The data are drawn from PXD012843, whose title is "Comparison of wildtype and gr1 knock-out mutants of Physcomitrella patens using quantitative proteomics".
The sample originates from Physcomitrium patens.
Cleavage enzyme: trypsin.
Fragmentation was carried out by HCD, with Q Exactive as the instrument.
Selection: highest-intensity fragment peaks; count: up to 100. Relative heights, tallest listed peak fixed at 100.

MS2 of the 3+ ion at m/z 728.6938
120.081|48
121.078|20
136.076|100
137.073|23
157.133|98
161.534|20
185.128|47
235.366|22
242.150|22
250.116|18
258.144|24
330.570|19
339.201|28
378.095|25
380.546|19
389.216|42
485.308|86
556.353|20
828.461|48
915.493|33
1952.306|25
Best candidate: AIGFIDDM(+15.99)INYSSANAPLQK 0.90
Modifications: oxidation on M8; Precursor error: +1.2 ppm; Matched intensity: 79%; Cleavages seen: 7 of 19; Protein: enoyl-[acyl-carrier-protein] reductase (NADH) (LOC112287039, A0A2K1K2V8); Protein's organism: Physcomitrium patens; Measured neutral mass: 2183.060 Da
Matched peaks: 120.081: imm. F; 136.076: imm. Y; 157.133: a2; 185.128: b2; 242.150: b3; 258.144: y2-NH3; 339.201: int PLQ; 378.095: int DDM(+15.99); 389.216: b4; 485.308: y4; 556.353: y5; 828.461: y8; 915.493: y9